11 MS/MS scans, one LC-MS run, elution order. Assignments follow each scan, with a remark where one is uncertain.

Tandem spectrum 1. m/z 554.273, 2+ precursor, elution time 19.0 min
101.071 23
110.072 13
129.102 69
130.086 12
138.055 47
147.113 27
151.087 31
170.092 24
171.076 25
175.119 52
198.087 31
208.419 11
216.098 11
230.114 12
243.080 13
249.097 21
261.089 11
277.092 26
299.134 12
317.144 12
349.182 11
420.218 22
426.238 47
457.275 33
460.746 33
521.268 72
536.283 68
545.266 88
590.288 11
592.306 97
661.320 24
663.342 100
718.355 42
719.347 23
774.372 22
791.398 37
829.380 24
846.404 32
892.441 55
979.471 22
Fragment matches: {"175.119": "y1+", "349.182": "y3+", "420.218": "y4+", "521.268": "y5+", "592.306": "y6+", "663.342": "y7+", "791.398": "y8+", "892.441": "y9+", "979.471": "y10+", "216.098": "b2+", "317.144": "b3+", "846.404": "b9+", "774.372": "y8-NH3+", "198.087": "b2-H2O+", "299.134": "b3-H2O+", "829.380": "b9-NH3+", "101.071": "a1+", "545.266": "precursor-H2O++", "230.114": "internal-TQ"}
Suggested sequence: QSTQAATASSR (99%)
Calculated mass: 1106.5316 Da; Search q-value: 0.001; Specificity: one end was not made by the enzyme

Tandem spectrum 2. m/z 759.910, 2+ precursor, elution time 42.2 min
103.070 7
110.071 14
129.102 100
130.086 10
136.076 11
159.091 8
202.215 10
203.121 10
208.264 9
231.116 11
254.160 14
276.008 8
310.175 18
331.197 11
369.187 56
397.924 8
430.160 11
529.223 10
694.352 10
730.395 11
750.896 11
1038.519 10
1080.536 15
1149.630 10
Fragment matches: {"310.175": "y2+", "1149.630": "y9+", "254.160": "b2+", "369.187": "b3+", "694.352": "b6+", "1080.536": "b9+", "129.102": "y1-H2O+", "130.086": "y1-NH3+", "750.896": "precursor-NH3++", "136.076": "imm. Y", "159.091": "imm. W"}
Suggested sequence: RPDPIDWSLKYK as its M+1 isotope (90%)
Calculated mass: 1516.8038 Da; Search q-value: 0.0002

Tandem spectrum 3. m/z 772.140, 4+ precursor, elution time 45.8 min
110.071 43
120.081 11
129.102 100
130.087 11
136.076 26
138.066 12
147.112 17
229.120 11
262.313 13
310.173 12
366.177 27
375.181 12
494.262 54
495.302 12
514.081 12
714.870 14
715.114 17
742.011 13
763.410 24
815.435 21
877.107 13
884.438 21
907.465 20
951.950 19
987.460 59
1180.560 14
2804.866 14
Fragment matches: {"147.112": "y1+", "310.173": "y2+", "494.262": "y4+", "884.438": "y7+", "229.120": "b2+", "366.177": "b3+", "951.950": "b16++", "987.460": "b17++", "129.102": "y1-H2O+", "130.087": "y1-NH3+", "110.071": "imm. H", "136.076": "imm. Y"}
Suggested sequence: DLHIQSHISENRDEVEAVKNLYPSYK as its M+1 isotope (85%)
Calculated mass: 3083.5312 Da; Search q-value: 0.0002

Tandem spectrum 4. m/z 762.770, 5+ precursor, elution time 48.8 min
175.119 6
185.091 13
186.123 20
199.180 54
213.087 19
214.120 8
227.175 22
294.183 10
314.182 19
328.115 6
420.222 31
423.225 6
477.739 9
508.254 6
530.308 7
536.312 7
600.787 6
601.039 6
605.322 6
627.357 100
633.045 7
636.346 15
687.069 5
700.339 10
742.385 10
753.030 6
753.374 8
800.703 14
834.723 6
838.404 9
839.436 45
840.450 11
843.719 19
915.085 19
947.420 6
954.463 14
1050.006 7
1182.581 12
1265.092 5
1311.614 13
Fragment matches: {"175.119": "y1+", "530.308": "y4+", "627.357": "y5+", "314.182": "y5++", "742.385": "y6+", "1182.581": "y20-NH3++", "185.091": "b2-H2O+", "328.115": "internal-DN(deam)P"}
Suggested sequence: TTENIPGGAEEISEVLDSLENLMRHSEDN(deam)PNQIR as its M+1 isotope (50%) / TTENIPGGAEEISEVLDSLENLMRHSEDNPNQIR as its M+2 isotope (5%)

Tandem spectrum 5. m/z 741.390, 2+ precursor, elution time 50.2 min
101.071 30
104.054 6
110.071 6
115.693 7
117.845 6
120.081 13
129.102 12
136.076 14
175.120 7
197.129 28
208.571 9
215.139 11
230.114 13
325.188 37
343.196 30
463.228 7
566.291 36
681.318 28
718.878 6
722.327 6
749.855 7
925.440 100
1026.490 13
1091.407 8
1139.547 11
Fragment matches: {"566.291": "y6+", "681.318": "y7+", "925.440": "y9+", "463.228": "y9++", "1026.490": "y10+", "215.139": "b2+", "343.196": "b3+", "129.102": "y1-H2O+", "197.129": "b2-H2O+", "325.188": "b3-H2O+", "230.114": "internal-TQ", "101.071": "imm. Q", "120.081": "imm. F", "136.076": "imm. Y"}
Suggested sequence: ITQLTPFN(deam)GYAGAK (90%)
Calculated mass: 1480.7562 Da; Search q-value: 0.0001

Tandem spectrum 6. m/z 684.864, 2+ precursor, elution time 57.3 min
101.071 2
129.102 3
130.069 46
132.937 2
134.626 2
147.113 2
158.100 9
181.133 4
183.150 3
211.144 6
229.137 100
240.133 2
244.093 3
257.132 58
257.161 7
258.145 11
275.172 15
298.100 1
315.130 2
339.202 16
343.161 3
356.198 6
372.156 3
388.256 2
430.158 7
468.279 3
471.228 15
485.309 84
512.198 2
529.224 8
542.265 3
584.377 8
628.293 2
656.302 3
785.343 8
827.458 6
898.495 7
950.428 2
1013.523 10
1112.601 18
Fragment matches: {"147.113": "y1+", "275.172": "y2+", "388.256": "y3+", "485.309": "y4+", "584.377": "y5+", "827.458": "y7+", "898.495": "y8+", "1013.523": "y9+", "1112.601": "y10+", "257.132": "b2+", "356.198": "b3+", "471.228": "b4+", "542.265": "b5+", "656.302": "b6+", "785.343": "b7+", "129.102": "y1-H2O+", "257.161": "y2-H2O+", "258.145": "y2-NH3+", "468.279": "y4-NH3+", "229.137": "a2+", "183.150": "internal-PI-CO", "211.144": "internal-PI", "244.093": "internal-NE", "315.130": "internal-ANE", "339.202": "internal-PIQ", "343.161": "internal-NEV", "430.158": "internal-DANE", "101.071": "imm. Q"}
Suggested sequence: (+26)-VMVDANEVPIQK (90%)
Calculated mass: 1367.7119 Da; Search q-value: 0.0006

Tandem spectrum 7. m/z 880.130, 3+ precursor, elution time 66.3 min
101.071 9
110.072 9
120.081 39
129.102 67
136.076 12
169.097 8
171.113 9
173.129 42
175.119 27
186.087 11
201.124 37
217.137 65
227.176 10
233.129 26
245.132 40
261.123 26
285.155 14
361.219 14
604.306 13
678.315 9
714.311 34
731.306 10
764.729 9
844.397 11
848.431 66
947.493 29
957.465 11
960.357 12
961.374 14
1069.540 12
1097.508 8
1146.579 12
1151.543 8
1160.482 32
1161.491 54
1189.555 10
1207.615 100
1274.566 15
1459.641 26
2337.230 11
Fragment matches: {"175.119": "y1+", "361.219": "y3+", "678.315": "y6+", "848.431": "y8+", "947.493": "y9+", "1207.615": "y11+", "604.306": "y11++", "1146.579": "y20++", "764.729": "y20+++", "245.132": "b2+", "1189.555": "b10+", "217.137": "a2+", "169.097": "internal-PA", "171.113": "internal-GL", "227.176": "internal-IL", "233.129": "internal-PY-CO", "261.123": "internal-PY", "110.072": "imm. H", "120.081": "imm. F", "136.076": "imm. Y"}
Suggested sequence: MLTPAFHYDILKPYVGLMADSVR as its M+1 isotope (90%)
Calculated mass: 2636.3495 Da; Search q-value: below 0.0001

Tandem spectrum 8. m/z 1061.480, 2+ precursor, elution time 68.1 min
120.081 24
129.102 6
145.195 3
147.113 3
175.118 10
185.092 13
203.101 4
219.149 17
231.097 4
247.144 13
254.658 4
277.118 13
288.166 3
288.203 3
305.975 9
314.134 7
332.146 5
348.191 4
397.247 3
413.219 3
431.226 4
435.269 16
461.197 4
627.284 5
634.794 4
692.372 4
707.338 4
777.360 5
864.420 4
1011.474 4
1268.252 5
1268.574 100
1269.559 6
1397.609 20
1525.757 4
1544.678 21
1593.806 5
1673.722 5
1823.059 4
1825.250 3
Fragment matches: {"175.118": "y1+", "288.203": "y2+", "435.269": "y3+", "692.372": "y6+", "864.420": "y7+", "1268.574": "y10+", "634.794": "y10++", "1397.609": "y11+", "1544.678": "y12+", "1673.722": "y13+", "247.144": "b2+", "348.191": "b3+", "431.226": "b4-H2O+", "707.338": "b6-H2O+", "219.149": "a2+", "185.092": "internal-TT-H2O", "203.101": "internal-TT", "231.097": "internal-TE", "277.118": "internal-EF", "314.134": "internal-TTE-H2O", "332.146": "internal-TTE", "120.081": "imm. F"}
Suggested sequence: FVTTEFEPC(cam)FD(cam)AADFIR (70%)

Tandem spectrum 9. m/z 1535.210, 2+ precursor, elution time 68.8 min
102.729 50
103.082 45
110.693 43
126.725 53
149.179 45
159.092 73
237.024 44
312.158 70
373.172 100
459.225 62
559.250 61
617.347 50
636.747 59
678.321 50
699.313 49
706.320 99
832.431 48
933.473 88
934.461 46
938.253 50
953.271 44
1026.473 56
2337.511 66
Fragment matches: {"617.347": "y6+", "832.431": "y9+", "933.473": "y10+", "373.172": "b4+", "559.250": "b5+", "706.320": "b6+", "678.321": "a6+", "312.158": "internal-PVD", "459.225": "internal-FPVD", "159.092": "imm. W"}
Suggested sequence: DSGLWFPVDPGADASLC(cam)GM(ox)AATGASGTNAVR as its M+2 isotope (55%) / DSGLWFPVDP(ox)GADASLC(cam)GMAATGASGTNAVR as its M+2 isotope (5%)

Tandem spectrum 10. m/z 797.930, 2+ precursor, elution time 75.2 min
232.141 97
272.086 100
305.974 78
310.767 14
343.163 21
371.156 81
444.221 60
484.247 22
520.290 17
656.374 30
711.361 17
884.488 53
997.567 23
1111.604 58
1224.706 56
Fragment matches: {"232.141": "y2+", "444.221": "y4+", "656.374": "y6+", "884.488": "y8+", "997.567": "y9+", "1111.604": "y10+", "1224.706": "y11+", "272.086": "b2+", "371.156": "b3+", "484.247": "b4+", "711.361": "b6+", "343.163": "a3+"}
Suggested sequence: (ac)-DNVLNLEVVLPDGR (90%)
Calculated mass: 1593.8362 Da; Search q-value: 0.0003

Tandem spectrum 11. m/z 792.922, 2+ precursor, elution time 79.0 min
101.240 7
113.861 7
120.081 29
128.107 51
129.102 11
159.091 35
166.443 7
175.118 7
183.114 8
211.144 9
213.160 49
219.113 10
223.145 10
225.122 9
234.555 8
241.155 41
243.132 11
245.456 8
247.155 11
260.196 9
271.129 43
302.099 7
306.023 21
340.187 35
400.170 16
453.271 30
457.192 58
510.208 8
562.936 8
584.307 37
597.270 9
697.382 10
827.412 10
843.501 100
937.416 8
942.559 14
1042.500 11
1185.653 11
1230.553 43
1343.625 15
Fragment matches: {"260.196": "y2+", "843.501": "y7+", "942.559": "y8+", "1185.653": "y10+", "271.129": "b2+", "400.170": "b3+", "457.192": "b4+", "129.102": "y1-H2O+", "128.107": "a1+", "243.132": "a2+", "211.144": "internal-PL", "302.099": "internal-DEG", "340.187": "internal-PLE", "453.271": "internal-PLEI", "584.307": "internal-PLEIM", "159.091": "imm. W"}
Suggested sequence: (ac)-LDEGWVPLEIMIK (85%)
Calculated mass: 1583.8269 Da; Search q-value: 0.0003

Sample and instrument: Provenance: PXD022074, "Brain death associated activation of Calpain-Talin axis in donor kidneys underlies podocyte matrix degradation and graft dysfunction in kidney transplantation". The analysed material came from Homo sapiens. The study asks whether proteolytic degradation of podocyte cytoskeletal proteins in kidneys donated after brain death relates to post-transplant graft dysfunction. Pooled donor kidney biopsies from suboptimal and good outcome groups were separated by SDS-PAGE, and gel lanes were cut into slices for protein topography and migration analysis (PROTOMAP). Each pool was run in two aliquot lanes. The sample: run type: fraction series; material: kidney cortex biopsy, pooled; fraction: gel slice 14. The digestion used trypsin. Acquisition instrument: Q Exactive HF.